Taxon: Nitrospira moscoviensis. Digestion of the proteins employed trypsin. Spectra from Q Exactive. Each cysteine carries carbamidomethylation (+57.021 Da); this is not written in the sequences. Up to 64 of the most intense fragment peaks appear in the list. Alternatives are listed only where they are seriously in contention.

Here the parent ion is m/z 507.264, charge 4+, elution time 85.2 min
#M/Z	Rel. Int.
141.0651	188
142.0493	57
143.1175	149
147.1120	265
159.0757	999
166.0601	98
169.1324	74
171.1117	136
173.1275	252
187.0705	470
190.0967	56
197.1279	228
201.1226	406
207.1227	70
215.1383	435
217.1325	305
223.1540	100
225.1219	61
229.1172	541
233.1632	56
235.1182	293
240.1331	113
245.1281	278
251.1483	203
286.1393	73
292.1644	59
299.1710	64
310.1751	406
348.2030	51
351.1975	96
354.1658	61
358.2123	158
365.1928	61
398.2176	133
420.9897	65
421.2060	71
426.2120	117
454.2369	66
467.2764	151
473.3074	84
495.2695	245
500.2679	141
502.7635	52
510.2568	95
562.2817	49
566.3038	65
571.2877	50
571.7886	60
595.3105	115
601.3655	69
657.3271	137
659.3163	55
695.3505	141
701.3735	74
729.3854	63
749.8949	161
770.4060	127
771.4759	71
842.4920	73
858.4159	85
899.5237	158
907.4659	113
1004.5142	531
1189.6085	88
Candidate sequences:
- DAVELPFLHPHLFAEYK - 99%
Modified residues: none
Calculated monoisotopic mass: 2025.0360 Da
Cleavages seen: 12 of 16
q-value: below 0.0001
Source protein: Proteasome-associated ATPase (arc, A0A0K2GG68)
Protein positions: 252-268
Species: Nitrospira moscoviensis
Measured neutral mass: 2025.027 Da
Order not shown by the fragments: D1-A2, E4-L5, F7-L8, A14-E15
Ions assigned: 147.1120 -> y1, 159.0757 -> a2, 187.0705 -> b2, 286.1393 -> b3, 292.1644 -> y2-H2O, 310.1751 -> y2, 348.2030 -> internal LHP, 358.2123 -> internal LPF, 398.2176 -> internal FLH, 421.2060 -> y3-H2O, 454.2369 -> y7(2+), 495.2695 -> internal PFLH, 500.2679 -> y12(3+), 502.7635 -> y8(2+), 510.2568 -> y4, 562.2817 -> y9-H2O(2+), 566.3038 -> internal PHLFA, 571.2877 -> y9(2+), 571.7886 -> y9(2+)+i, 657.3271 -> y5, 695.3505 -> internal PHLFAE, 701.3735 -> y11(2+), 729.3854 -> internal PFLHPH, 749.8949 -> y12(2+), 770.4060 -> y6, 907.4659 -> y7, 1004.5142 -> y8